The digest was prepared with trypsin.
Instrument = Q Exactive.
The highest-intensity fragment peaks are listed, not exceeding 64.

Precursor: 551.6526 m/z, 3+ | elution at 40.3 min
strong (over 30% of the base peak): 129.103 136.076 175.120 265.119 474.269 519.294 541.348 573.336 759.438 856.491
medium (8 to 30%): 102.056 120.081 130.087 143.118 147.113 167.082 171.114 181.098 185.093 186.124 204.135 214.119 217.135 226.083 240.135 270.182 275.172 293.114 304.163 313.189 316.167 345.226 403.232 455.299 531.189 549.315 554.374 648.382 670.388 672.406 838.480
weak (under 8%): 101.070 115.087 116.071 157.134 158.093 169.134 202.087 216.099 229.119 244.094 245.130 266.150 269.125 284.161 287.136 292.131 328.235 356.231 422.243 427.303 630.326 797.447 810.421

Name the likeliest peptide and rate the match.
GKGIVVNEPSVVAVER
Posterior probability: 99%
Other candidates: none found

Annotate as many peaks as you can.
102.056 = immonium E, 158.093 = y1-NH3, 175.120 = y1, 186.124 = b2, 266.150 = internal PSV-H2O, 270.182 = internal GIV, 284.161 = internal PSV, 287.136 = y2-NH3, 304.163 = y2, 313.189 = internal VVN, 328.235 = a4, 356.231 = b4, 403.232 = y3, 427.303 = a5, 455.299 = b5, 474.269 = y4, 554.374 = b6, 573.336 = y5, 672.406 = y6, 759.438 = y7, 797.447 = b8, 838.480 = y8-H2O, 856.491 = y8